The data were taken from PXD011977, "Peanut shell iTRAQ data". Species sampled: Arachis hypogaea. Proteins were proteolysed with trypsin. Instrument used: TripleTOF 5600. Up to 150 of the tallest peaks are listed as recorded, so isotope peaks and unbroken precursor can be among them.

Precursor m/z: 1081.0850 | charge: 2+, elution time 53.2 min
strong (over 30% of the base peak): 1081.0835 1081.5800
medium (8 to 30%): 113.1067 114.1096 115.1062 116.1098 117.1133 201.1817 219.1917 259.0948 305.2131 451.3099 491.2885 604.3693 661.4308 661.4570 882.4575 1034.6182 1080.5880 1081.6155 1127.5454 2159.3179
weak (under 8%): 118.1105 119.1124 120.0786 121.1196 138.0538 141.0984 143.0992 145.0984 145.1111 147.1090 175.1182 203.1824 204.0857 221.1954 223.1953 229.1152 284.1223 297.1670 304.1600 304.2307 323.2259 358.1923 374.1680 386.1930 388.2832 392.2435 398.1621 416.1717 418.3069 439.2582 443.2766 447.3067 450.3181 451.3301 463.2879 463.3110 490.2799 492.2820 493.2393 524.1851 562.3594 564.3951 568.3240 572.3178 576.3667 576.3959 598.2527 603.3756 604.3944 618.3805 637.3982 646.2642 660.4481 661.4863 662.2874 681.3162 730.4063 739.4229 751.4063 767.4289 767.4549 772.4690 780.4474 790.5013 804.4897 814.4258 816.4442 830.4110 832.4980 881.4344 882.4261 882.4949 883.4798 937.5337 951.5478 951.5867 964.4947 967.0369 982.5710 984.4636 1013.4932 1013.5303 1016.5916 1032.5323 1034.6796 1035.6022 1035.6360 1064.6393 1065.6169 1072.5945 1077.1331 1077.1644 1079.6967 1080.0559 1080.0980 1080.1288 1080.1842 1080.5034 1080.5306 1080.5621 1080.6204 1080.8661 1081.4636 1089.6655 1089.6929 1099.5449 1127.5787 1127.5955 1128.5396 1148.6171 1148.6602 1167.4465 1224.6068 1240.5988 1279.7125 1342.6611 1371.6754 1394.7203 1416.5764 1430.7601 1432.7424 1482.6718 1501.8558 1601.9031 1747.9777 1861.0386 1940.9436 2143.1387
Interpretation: (itraq8)-WIYDMNPFEPLK(itraq8), probability 0.99
Chemical formula: C89[13C]14H153N21[15N]2O25S
Mass error: +0.7 ppm
Intensity explained: 53%
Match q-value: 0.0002
Measured neutral mass: 2160.155 Da
Order taken from the database: none
Assignments:
y1 451.3099
y2 564.3951
y3 661.4570
y4 790.5013
y6 1034.6182
y7 1148.6602
y8 1279.7125
y9 1394.7203
b1 491.2885
b2 604.3693
b3 767.4289
b4 882.4575
b5 1013.4932
b6 1127.5454
b7 1224.6068
b8 1371.6754
y4-H2O 772.4690
y6-H2O 1016.5916
b9-H2O 1482.6718
a1 463.2879
a2 576.3667
a6 1099.5449
precursor(2+) 1081.0835
internal PFE 374.1680
intact tag 305.2131
reporter ion 113.1067
reporter ion 114.1096
reporter ion 115.1062
reporter ion 116.1098
reporter ion 117.1133
reporter ion 118.1105
reporter ion 119.1124
reporter ion 121.1196
precursor(2+) 13C 1081.5800
b6 13C 1128.5396